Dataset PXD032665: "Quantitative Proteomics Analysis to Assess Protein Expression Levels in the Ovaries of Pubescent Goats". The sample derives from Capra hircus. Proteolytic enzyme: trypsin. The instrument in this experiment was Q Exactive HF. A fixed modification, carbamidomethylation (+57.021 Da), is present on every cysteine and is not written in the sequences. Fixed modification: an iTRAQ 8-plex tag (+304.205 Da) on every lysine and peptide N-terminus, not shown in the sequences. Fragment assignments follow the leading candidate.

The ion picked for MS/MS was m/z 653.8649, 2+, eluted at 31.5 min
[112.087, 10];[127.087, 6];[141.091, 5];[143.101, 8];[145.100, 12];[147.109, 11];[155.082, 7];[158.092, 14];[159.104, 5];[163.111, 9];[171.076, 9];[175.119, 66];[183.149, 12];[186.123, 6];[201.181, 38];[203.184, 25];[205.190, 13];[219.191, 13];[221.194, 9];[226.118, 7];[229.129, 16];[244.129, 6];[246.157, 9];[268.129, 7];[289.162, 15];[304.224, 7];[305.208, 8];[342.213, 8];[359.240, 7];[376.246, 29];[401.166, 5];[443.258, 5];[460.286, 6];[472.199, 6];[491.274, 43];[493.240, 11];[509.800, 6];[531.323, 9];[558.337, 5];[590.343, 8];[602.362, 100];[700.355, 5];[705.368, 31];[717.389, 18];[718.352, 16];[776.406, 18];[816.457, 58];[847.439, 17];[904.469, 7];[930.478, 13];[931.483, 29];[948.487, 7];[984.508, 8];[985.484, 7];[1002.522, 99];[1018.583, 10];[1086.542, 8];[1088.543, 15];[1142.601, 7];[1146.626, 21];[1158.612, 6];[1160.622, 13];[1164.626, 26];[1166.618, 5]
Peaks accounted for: y6 602.362 | y1 175.119 | y8 816.457 | b2 491.274 | b4 705.368 | y9 931.483 | b1 376.246 | b5 776.406 | y7 717.389 | b6 847.439 | y2-NH3 229.129 | y1-NH3 158.092 | b7-H2O 930.478 | Imm-R-NH3 112.087 | y2 246.157 | y5 531.323 | y3-NH3 342.213 | b3 590.343 | b7 948.487 | y3 359.240 | AAT-H2O internal 226.118 | y4 460.286 | AAT internal 244.129 | DVDA internal 401.166 | y4-NH3 443.258 | y7-NH3 700.355
Putative peptide: ADVDAATLAR (confidence 99%)
Precursor mass error: -3.3 ppm
Intensity explained: 52%
Backbone bonds with an ion: 9 of 9
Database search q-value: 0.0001